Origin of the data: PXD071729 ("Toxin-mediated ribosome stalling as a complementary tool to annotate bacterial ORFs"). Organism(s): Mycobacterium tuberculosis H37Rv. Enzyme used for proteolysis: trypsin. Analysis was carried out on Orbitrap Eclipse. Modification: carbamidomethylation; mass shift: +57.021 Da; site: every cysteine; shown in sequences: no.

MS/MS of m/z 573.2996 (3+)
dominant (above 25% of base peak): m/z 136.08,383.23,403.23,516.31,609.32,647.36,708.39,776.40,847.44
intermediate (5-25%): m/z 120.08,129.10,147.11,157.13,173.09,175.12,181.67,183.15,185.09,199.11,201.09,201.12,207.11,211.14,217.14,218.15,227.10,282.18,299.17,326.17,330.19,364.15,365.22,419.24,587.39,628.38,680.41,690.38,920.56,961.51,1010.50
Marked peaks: 129.10 is y1-18 | 136.08 is imm Y | 147.11 is y1 | 173.09 is AT internal | 183.15 is a2 | 199.11 is TP internal | 201.09 is AE internal | 201.12 is y2-17 | 211.14 is b2 | 218.15 is y2 | 227.10 is PE internal | 282.18 is b3 | 299.17 is LGQ internal | 326.17 is PEV internal | 364.15 is YAE internal | 365.22 is b4-18 | 383.23 is b4 | 403.23 is y4 | 516.31 is y5 | 609.32 is b6 | 647.36 is y6 | 690.38 is b7-18 | 708.39 is b7 | 776.40 is y7 | 847.44 is y8 | 1010.50 is y9
Plausible peptides: {"PIATPEVYAEMLGQAK": "very high"}
Chemical formula: C77H124N18O24S
Calculated monoisotopic mass: 1716.8757 Da
Mass error: +0.8 ppm
Matched intensity: 76%
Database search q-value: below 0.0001
From protein: Fructose-bisphosphate aldolase (fba, P9WQA3)
Residues: 2-17
Protein's organism: Mycobacterium tuberculosis
Precursor neutral mass: 1716.877 Da